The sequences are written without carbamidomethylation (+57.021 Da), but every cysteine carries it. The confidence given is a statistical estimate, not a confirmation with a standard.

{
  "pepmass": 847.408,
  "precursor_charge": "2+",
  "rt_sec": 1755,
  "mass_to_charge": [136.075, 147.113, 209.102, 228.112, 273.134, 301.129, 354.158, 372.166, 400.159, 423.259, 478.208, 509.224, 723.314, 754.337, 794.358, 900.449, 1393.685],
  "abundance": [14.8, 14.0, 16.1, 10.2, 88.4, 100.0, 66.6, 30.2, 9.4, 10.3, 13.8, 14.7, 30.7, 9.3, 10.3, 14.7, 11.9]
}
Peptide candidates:
#1 HYAHVDAPGHADYIK, 99%
Modified residues: none | Formula: C77H108N22O22 | Calculated monoisotopic mass: 1692.8009 Da | Explained intensity: 91% | Backbone bonds with an ion: 7 of 14 | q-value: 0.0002 | Protein: Elongation factor Tu (tuf, A0A147F023) | Residues: 79-93 | Residues whose order the peaks leave open: H1-Y2, V5-D6, P8-D12, Y13-I14
Fragment assignments:
- 147.113: y1
- 423.259: y3
- 900.449: y8
- 1393.685: y13
- 301.129: b2
- 372.166: b3
- 509.224: b4
- 723.314: b6
- 794.358: b7
- 354.158: b3-H2O
- 273.134: a2
- 209.102: internal-AH
- 136.075: Imm-Y

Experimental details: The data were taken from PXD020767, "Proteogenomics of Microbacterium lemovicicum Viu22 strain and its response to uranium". The sample was prepared from Microbacterium sp. LEw-1055. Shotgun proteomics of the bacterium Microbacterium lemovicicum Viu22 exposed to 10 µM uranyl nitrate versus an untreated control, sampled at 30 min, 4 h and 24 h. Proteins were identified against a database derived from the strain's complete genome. Sample conditions: strain: Viu22. The protein sample was treated with trypsin for digestion. Measured on Q Exactive HF.